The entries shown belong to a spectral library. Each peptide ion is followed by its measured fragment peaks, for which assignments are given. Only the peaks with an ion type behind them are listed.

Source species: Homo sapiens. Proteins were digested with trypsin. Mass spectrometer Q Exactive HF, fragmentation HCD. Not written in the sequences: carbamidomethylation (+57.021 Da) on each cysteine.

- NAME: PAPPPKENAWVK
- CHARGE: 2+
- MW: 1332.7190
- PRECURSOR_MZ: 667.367
m/z        Intensity  label
129.102    25         y1-H2O
130.086    8          y1-NH3
141.102    11         a2
147.113    21         y1
169.097    18         b2
195.112    6          internal-PP
226.155    10         internal-PK
246.181    7          y2
266.150    4          b3
486.269    15         y8++
534.795    58         y9++
583.322    100        y10++
618.841    6          y11++
971.532    19         y8
1068.584   18         y9
1165.638   8          y10
$$$$
Posterior probability: 99%

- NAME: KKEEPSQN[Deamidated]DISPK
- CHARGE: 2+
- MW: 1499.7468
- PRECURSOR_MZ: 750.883
m/z        Intensity  label
129.102    100        y1-H2O
130.086    6          y1-NH3
147.113    13         y1
226.155    12         y2-H2O
244.165    64         y2
257.197    16         b2
331.197    24         y3
386.247    7          b3
444.282    31         y4
497.274    9          b4-H2O
515.285    22         b4
559.313    16         y5
674.342    15         y6
686.834    35         y12++
742.368    34         precursor-NH3++
942.463    14         b8
986.482    51         y9
1057.478   22         b9
1115.524   11         y10
1170.566   9          b10
1239.597   8          b11-H2O
1244.571   25         y11
1257.593   27         b11
$$$$
Posterior probability: 99%